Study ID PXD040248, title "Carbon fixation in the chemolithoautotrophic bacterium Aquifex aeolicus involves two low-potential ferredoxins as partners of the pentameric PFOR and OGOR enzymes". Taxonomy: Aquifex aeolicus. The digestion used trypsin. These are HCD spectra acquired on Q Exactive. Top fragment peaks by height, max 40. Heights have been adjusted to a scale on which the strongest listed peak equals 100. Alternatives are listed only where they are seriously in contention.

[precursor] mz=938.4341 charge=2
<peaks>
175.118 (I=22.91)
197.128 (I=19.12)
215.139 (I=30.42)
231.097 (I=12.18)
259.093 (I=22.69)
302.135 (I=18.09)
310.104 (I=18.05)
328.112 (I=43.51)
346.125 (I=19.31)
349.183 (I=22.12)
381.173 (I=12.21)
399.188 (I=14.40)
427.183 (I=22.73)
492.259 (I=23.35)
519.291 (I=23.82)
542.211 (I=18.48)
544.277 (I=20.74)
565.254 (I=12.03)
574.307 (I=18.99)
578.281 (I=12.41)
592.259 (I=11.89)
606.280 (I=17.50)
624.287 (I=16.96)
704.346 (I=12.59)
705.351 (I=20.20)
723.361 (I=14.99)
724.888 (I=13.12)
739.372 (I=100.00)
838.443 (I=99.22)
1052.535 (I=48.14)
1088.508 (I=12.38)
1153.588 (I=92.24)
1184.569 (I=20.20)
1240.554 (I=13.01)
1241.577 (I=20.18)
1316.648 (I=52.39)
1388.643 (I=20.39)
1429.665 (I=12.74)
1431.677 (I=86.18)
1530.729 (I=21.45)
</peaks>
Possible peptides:
#1 EESVDYTDVVGYAVSSR, almost certain
Chemical formula: C80H122N20O32 | Calculated monoisotopic mass: 1874.8534 Da | Precursor mass error: +0.1 ppm | Matched intensity: 65% | Bond coverage: 11 of 16 | From protein: PLD phosphodiesterase domain-containing protein (aq_1852, O67704) | Location: 139-155 | Species: Aquifex aeolicus | Measured neutral mass: 1874.854 Da | Order not fixed by the main ion series: D8-V9, G11-Y12, A13-V14
Marked peaks: y1 = 175.118 | a2 = 231.097 | b2 = 259.093 | int. SVD = 302.135 | b3-H2O = 328.112 | b3 = 346.125 | y3 = 349.183 | b4-H2O = 427.183 | y5 = 519.291 | b5-H2O = 542.211 | y7 = 739.372 | y8 = 838.443 | y10 = 1052.535 | y11 = 1153.588 | y12 = 1316.648 | y13 = 1431.677 | y14 = 1530.729